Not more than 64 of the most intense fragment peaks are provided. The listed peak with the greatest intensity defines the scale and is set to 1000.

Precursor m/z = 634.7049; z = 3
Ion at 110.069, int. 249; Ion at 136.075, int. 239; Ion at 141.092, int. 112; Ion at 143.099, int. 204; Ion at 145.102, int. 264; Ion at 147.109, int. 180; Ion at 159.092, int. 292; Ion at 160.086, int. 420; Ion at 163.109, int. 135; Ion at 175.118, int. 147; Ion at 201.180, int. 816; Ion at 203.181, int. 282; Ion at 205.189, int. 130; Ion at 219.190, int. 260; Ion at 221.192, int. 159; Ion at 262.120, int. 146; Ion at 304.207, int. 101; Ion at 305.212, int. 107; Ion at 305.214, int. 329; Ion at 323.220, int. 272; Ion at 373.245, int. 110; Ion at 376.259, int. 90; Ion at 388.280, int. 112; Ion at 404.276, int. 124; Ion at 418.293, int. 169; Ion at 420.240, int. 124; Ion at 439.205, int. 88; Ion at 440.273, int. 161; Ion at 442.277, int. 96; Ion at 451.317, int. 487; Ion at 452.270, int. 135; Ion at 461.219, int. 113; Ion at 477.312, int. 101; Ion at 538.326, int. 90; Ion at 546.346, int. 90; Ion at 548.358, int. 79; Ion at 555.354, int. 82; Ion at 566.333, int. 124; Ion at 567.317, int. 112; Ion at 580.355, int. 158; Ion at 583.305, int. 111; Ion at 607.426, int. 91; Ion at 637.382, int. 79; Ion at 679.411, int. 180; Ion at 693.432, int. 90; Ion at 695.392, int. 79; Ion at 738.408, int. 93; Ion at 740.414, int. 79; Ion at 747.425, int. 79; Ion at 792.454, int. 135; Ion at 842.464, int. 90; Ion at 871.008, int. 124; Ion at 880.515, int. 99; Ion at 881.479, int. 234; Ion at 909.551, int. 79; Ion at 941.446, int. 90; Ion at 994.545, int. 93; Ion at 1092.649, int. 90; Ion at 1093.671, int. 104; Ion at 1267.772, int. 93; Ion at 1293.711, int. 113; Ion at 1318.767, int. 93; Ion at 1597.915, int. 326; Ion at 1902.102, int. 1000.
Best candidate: [iTRAQ8plex]-FNLMAIVSDRK[iTRAQ8plex]
ID confidence: good, 90%
Alternative assignments: n/a
Modified residues: an iTRAQ 8-plex tag on the N-terminus and an iTRAQ 8-plex tag on K11
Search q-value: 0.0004
From protein: Ubiquitin carboxyl-terminal hydrolase isozyme L5 (Uchl5, Q9WUP7)
Residues: 218-228
Protein's organism: Mus musculus
Observed mass: 1901.093 Da
Residues the ladder does not order: F1-N2, I6-D9
Ion assignments: tag ion = 305.212; y1 = 451.317; a2 = 538.326; b2 = 566.333; y2 = 607.426; b3 = 679.411; y4-NH3 = 792.454; b5 = 881.479; y7 = 1092.649; y9-H2O = 1318.767; prec = 1902.102

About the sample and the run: Sample organism: Mus musculus. Digestion: trypsin. The experiment used TripleTOF 5600 as its mass spectrometer.